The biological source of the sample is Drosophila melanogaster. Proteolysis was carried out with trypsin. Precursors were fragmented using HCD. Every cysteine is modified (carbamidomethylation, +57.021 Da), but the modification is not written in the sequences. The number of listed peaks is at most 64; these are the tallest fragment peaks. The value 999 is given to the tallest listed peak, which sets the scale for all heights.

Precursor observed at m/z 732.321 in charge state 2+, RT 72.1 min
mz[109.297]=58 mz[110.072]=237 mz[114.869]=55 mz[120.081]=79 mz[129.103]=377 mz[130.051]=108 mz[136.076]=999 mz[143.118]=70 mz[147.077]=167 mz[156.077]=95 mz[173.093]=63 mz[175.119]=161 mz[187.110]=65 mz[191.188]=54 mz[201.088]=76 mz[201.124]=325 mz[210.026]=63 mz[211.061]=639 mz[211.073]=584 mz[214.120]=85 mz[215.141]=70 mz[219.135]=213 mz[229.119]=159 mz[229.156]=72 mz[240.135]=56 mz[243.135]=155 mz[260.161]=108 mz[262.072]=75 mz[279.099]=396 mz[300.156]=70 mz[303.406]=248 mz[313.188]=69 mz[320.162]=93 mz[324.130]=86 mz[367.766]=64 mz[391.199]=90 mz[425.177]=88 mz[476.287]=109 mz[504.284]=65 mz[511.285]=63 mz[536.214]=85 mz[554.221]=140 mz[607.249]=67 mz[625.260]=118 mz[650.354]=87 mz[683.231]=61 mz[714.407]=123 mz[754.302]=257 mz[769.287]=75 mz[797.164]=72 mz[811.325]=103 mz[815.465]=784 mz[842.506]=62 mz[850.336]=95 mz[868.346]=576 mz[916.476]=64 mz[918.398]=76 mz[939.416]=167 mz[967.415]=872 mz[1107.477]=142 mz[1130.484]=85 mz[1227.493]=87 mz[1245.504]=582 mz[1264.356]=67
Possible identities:
1. GEHTEAEGGVYDIS	very high
Organism: Drosophila melanogaster | Precursor neutral mass: 1462.627 Da | Residues the ladder does not order: G1-H3, I13-S14
Fragment annotation: 110.072 Imm-H; 136.076 Imm-Y; 173.093 int EA-CO; 201.088 int EA; 201.124 y2-H2O; 214.120 int GGV; 219.135 y2; 229.119 int DI; 279.099 int YD; 320.162 int GVY; 324.130 b3; 425.177 b4; 536.214 b5-H2O; 554.221 b5; 607.249 b6-H2O; 625.260 b6; 754.302 b7; 811.325 b8; 850.336 b9-H2O; 868.346 b9; 939.416 a10; 967.415 b10; 1130.484 b11; 1227.493 b12-H2O; 1245.504 b12